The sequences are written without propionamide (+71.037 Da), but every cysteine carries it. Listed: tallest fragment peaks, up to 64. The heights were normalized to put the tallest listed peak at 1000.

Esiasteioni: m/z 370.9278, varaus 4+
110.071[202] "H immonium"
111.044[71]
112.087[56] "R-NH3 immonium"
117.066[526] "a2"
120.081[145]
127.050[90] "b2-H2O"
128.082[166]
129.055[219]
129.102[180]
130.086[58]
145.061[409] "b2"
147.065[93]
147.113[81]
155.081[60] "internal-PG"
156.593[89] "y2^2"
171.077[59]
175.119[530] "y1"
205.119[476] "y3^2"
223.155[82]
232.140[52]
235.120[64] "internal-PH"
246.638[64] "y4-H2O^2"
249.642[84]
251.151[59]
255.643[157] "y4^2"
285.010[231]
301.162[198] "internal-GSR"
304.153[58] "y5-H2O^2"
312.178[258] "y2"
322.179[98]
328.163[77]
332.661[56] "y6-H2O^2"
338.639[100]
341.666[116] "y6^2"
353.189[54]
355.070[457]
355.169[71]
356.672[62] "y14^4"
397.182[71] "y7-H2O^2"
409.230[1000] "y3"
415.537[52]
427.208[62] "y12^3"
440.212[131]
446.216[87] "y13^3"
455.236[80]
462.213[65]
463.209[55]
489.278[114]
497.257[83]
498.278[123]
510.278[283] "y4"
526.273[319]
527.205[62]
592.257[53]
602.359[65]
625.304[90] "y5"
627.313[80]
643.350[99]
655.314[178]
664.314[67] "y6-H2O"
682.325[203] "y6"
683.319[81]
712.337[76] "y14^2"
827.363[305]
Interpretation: GSGSRPGAEGDTPHR (firm, 99%)
Modifications: none
Calculated mass: 1479.6815 Da
Precursor error: +0.4 ppm
Share of listed intensity explained: 55%
Protein match: DPYSL3 protein (DPYSL3, A7MBI5)
Position in protein: 74-88

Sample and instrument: The sample derives from Bos taurus. Recorded for this sample: strain: German Holstein; material: kidney cortex and medulla; medium: total mixed ration, 15% crude protein. Enzymatic digestion was performed using trypsin. The instrument was Q Exactive HF.